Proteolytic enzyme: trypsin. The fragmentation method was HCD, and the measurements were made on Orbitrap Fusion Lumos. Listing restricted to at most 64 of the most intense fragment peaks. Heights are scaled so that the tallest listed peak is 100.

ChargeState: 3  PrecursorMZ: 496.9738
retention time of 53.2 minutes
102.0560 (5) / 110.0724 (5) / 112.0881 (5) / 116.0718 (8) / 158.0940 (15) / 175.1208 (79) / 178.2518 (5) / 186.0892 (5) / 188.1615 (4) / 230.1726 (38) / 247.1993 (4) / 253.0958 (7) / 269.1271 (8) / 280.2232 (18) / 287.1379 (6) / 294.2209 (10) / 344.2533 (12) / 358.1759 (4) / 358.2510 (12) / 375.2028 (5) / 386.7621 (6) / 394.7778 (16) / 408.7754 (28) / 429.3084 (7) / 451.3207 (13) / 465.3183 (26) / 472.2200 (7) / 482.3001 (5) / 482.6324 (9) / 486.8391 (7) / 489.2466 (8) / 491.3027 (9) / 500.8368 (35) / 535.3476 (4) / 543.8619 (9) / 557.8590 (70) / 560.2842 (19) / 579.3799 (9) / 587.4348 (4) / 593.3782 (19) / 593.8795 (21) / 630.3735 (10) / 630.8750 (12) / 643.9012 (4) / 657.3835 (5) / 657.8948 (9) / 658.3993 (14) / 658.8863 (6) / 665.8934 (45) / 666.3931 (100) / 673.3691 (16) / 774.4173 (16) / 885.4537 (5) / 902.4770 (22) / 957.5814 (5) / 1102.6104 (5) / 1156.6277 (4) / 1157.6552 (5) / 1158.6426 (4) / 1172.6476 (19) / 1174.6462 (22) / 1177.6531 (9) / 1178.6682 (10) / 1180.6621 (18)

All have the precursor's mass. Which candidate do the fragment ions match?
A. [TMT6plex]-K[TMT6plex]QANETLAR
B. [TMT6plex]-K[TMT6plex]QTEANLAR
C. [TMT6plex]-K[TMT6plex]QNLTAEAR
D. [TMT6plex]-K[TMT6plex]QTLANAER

D, i.e. [TMT6plex]-K[TMT6plex]QTLANAER. How many b and y ions match? 7 for A, 9 for B, 9 for C and 16 for D.

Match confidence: 99%
Matched peaks:
y1+: 175.12
b6++: 557.86
intact tag: 230.17
b5++: 500.84
b3++: 408.78
b4++: 465.32
y8+: 902.48
b7++ isotope: 593.88
y5+: 560.28
b7++: 593.38
y6+: 673.37
y7+: 774.42
y1-NH3+: 158.09
b8++ isotope: 658.40
b2++: 358.25
b1++: 294.22
parent-NH3+++: 491.30
b8++: 657.89
y4+: 489.25
y4-NH3+: 472.22
y2-NH3+: 287.14
int AN: 186.09
R-NH3 immonium: 112.09
y3+: 375.20
E immonium: 102.06
y8-NH3+: 885.45
y3-NH3+: 358.18
b1+: 587.43